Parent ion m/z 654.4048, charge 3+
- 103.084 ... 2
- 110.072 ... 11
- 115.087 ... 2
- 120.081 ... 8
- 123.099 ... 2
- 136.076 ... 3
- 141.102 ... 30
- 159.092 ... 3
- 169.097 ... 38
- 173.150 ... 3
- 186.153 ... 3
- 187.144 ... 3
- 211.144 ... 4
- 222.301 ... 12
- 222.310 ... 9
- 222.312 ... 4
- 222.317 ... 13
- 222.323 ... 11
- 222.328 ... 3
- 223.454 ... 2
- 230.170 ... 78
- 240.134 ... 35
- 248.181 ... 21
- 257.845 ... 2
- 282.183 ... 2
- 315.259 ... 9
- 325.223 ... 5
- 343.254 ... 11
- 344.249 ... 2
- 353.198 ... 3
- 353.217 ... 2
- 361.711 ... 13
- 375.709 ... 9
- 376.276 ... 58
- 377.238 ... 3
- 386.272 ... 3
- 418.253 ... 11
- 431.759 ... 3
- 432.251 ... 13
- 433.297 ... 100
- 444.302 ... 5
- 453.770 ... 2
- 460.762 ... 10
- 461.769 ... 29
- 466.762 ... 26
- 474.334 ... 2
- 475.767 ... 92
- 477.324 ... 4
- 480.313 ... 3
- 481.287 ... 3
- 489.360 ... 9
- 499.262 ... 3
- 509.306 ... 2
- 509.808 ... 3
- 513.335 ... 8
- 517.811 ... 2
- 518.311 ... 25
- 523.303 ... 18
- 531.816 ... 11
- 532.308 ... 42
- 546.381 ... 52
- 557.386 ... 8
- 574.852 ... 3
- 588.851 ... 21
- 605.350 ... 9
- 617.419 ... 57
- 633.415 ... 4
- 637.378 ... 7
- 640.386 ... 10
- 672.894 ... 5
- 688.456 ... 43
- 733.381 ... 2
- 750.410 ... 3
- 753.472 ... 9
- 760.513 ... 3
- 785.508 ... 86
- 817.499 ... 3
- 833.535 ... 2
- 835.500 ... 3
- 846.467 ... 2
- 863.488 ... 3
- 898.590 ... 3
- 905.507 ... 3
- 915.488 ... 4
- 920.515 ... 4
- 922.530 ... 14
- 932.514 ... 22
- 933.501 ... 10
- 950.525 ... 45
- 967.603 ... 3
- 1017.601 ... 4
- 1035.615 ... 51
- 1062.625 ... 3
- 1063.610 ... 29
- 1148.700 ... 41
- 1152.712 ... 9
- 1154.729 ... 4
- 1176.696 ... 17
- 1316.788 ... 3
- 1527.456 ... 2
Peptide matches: {"[TMT6plex]-RYNSLSILPAALGK[TMT6plex]": 0.99}
Modified residues: a TMT 6/10/11-plex tag on the N-terminus and a TMT 6/10/11-plex tag on K14; Precursor mass error: +2.6 ppm; Explained intensity: 73%; Backbone bonds with an ion: 11 of 13; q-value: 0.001; Source protein: Prostamide/prostaglandin F synthase (Prxl2b, Q9DB60); Residues whose order the peaks leave open: Y2-S4
Peak annotations: imm. Y 136.076, int PA-CO 141.102, int PA 169.097, int LP 211.144, tag ion 230.170, int PAA 240.134, int LPA 282.183, int LPAA 353.217, b4++ 375.709, y1+ 376.276, b1+ 386.272, b5++ 432.251, y2+ 433.297, b6-H2O++ 466.762, b6++ 475.767, b7-H2O++ 523.303, b7++ 532.308, y3+ 546.381, b8++ 588.851, y4+ 617.419, b9++ 637.378, b10++ 672.894, y5+ 688.456, b4-NH3+ 733.381, b4+ 750.410, y6+ 785.508, a5+ 835.500, b5-NH3+ 846.467, b5+ 863.488, y7+ 898.590, a6+ 922.530, b6-H2O+ 932.514, b6-NH3+ 933.501, b6+ 950.525, a7+ 1035.615, b7+ 1063.610, a8+ 1148.700, b8+ 1176.696

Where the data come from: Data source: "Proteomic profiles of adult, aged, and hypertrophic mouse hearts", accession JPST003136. This one is from Mus musculus. Sample conditions: strain: C57BL/6J; material: heart left ventricle. For digestion, trypsin was used. The measurements used Q Exactive as the mass spectrometer and HCD for fragmentation.